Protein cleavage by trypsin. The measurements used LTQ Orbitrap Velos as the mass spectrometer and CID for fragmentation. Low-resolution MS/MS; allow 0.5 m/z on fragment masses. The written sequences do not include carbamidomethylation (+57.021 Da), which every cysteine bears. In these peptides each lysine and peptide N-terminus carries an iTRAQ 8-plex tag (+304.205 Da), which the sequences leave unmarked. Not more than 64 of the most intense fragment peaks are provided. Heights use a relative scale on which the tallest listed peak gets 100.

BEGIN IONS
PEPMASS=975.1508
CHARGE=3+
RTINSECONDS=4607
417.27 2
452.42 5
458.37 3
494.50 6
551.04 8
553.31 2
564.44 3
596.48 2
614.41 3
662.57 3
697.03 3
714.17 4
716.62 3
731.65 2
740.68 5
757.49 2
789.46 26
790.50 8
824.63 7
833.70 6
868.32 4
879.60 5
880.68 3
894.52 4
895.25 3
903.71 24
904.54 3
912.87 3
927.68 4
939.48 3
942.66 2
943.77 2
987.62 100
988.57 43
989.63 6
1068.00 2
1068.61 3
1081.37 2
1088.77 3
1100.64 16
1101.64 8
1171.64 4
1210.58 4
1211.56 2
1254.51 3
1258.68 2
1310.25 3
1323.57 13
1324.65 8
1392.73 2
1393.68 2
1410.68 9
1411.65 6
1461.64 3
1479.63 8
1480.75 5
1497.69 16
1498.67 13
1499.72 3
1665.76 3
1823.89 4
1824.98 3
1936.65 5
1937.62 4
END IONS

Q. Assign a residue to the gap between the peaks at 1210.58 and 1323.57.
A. Difference 112.99, in line with leucine or isoleucine (L/I) (residue mass 113.08).

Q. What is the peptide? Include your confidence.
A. FTYYTDDLSSPASALPTPQFNQR
Chance of being right: 99%
Also possible: none found

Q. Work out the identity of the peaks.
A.
987.62,y8
988.57,y8 13C
789.46,y6
903.71,b14-H2O²⁺
1100.64,y9
1497.69,b10
1498.67,b10 13C
1323.57,b8
1410.68,b9
1479.63,b10-H2O
790.50,y6 13C
1101.64,y9 13C
1324.65,b8 13C
551.04,y9²⁺
824.63,b12-H2O²⁺
494.50,y8²⁺
1411.65,b9 13C
833.70,b12²⁺
1480.75,b10-H2O 13C
452.42,b1
879.60,b4
1210.58,b7
714.17,y13²⁺
1823.89,b14
716.62,b3
880.68,b4 13C
1824.98,b14 13C
1665.76,b12
564.44,y4
1392.73,b9-H2O
1068.00,b17²⁺
417.27,y3
1258.68,y11
1393.68,b9-H2O 13C
1211.56,b7 13C
757.49,y14²⁺
553.31,b2